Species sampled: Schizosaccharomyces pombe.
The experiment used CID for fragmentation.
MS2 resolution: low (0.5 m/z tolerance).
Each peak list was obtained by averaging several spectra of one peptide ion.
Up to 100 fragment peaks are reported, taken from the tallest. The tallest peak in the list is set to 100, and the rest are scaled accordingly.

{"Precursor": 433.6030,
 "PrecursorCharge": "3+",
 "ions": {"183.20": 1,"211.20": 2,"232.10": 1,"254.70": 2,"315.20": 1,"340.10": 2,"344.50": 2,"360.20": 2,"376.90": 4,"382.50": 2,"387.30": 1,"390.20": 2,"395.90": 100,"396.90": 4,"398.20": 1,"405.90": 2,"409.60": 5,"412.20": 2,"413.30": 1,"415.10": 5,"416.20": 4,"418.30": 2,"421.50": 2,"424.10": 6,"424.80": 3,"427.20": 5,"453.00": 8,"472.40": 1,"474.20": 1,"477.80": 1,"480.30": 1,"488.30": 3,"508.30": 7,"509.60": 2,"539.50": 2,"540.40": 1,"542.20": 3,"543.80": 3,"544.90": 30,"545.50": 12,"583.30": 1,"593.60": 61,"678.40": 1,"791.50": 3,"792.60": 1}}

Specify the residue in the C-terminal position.
Arginine, symbol R.

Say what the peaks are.
395.90 = y10^3 or b7^2, 453.00 = b8^2, 488.30 = y8^2, 508.30 = y4, 544.90 = y9^2, 593.60 = y10^2, 791.50 = b7, 792.60 = b7 M+1

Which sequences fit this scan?
LPLRPTLLYGR
Confidence in the match: very high
Runners-up: none close